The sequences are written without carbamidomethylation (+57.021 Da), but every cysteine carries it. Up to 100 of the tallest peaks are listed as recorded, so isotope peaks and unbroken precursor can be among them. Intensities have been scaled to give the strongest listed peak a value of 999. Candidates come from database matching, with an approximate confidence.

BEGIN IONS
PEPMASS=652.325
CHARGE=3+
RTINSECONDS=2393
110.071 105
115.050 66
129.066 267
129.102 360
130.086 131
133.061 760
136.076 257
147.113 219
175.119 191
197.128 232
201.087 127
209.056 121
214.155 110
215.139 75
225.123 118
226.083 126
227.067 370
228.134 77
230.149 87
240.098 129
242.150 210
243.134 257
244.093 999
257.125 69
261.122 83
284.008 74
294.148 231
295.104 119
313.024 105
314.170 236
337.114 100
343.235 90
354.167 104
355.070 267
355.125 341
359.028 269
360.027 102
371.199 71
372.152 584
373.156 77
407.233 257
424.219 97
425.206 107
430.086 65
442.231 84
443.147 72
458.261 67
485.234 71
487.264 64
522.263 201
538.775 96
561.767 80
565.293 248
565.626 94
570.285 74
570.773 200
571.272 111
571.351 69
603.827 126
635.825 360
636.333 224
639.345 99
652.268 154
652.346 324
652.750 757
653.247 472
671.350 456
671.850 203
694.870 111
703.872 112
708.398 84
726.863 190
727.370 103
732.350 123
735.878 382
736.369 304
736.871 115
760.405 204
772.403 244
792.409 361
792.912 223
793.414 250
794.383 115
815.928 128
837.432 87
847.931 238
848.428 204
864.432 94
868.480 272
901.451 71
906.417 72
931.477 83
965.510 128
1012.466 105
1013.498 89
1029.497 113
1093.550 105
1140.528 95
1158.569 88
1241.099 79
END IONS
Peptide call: DQQLEALQQEHLDLM[Oxidation]K [0.99]
Formula: C82H135N23O30S
Share of listed intensity explained: 57%
Backbone bonds with an ion: 12 of 15
Protein: Golgin subfamily A member 3 (GOLGA3, Q08378)
Protein positions: 709-724
Species: Homo sapiens
Precursor neutral mass: 1953.953 Da
Stretches of unproven order: D1-Q2, L7-Q8, H11-L12
Fragment ions: imm H 110.071, y(1)-H2O 129.102, y(1)-NH3 130.086, y(1) 147.113, internal EA 201.087, internal QL-CO 214.155, internal LE-CO 215.139, internal LE-H2O 225.123, b(2)-H2O 226.083, b(2)-NH3 227.067, y(2)-CH4SO 230.149, internal QL 242.150, internal LE 243.134, b(2) 244.093, internal QQ 257.125, y(2) 294.148, internal LEA 314.170, y(3)-CH4SO 343.235, b(3)-NH3 355.125, b(3) 372.152, b(3) isotope 373.156, y(3) 407.233, internal QLEA 442.231, y(4)-CH4SO 458.261, b(4) 485.234, y(4) 522.263, y(9)-H2O 2+ 570.285, y(9)-NH3 2+ 570.773, y(9)-NH3 2+ isotope 571.272, y(10)-CH4SO 2+ 603.827, y(10) 2+ 635.825, y(10) 2+ isotope 636.333, y(11)-CH4SO 2+ 639.345, y(11) 2+ 671.350, y(11) 2+ isotope 671.850, y(12)-CH4SO 2+ 703.872, y(12)-H2O 2+ 726.863, y(12)-H2O 2+ isotope 727.370, y(12) 2+ 735.878, y(13)-CH4SO 2+ 760.405, y(6) 772.403, y(13) 2+ 792.409, y(13) 2+ isotope 792.912, y(13) 2+ 2nd isotope 793.414, y(14)-NH3 2+ 847.931, y(14)-NH3 2+ isotope 848.428, y(7) 901.451, y(8)-CH4SO 965.510, y(8)-NH3 1012.466, y(8) 1029.497, y(9)-NH3 1140.528

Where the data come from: The sample originates from Homo sapiens. The enzyme used for digestion was trypsin. Precursors were fragmented using HCD.